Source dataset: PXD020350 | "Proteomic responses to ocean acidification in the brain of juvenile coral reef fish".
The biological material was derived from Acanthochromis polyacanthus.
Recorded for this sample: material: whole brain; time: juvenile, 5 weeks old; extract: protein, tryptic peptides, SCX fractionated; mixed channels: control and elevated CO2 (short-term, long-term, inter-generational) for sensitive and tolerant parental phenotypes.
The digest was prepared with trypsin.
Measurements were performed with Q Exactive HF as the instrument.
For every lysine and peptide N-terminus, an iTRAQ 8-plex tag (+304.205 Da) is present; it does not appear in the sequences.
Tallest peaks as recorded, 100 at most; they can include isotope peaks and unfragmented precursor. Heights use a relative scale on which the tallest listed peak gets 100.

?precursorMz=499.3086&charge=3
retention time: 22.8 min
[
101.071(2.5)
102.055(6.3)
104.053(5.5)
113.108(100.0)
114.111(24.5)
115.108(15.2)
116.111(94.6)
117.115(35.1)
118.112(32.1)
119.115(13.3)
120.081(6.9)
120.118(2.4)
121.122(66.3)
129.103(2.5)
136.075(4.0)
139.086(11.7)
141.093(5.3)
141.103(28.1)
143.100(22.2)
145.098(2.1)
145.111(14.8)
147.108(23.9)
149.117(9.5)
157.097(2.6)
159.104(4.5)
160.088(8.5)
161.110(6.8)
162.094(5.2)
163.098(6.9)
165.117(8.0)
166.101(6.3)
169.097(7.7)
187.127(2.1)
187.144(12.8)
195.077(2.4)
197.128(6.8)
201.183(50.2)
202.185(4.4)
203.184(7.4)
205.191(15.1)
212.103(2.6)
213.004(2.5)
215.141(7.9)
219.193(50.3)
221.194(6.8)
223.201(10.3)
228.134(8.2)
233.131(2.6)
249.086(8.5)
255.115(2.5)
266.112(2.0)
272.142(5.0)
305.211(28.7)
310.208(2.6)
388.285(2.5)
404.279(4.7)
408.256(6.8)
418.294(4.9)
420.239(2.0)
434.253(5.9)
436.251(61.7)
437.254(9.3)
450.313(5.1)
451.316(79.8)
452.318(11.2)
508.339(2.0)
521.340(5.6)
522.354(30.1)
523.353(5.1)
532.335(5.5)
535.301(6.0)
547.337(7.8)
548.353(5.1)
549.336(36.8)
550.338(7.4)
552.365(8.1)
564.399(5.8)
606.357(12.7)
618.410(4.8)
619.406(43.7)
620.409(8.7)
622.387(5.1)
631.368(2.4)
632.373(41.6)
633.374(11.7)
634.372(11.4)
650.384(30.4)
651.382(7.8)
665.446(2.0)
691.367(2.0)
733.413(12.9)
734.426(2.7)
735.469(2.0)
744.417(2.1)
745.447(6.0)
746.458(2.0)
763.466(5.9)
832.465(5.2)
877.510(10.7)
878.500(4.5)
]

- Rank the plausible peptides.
  MLTINPAK, firm, 99%

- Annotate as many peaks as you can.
  104.05 = M immonium, 113.11 = reporter ion, 114.11 = reporter ion, 115.11 = reporter ion, 116.11 = reporter ion, 117.12 = reporter ion, 118.11 = reporter ion, 119.12 = reporter ion, 120.12 = reporter ion, 121.12 = reporter ion, 305.21 = tag ion, 310.21 = y3++, 408.26 = a1+, 436.25 = b1+, 437.25 = b1+ M+1, 451.32 = y1+, 452.32 = y1+ M+1, 521.34 = a2+, 522.35 = y2+, 523.35 = y2+ M+1, 549.34 = b2+, 550.34 = b2+ M+1, 619.41 = y3+, 620.41 = y3+ M+1, 622.39 = a3+, 632.37 = b3-H2O+, 633.37 = b3-H2O+ M+1, 650.38 = b3+, 651.38 = b3+ M+1, 735.47 = a4+, 763.47 = b4+, 877.51 = b5+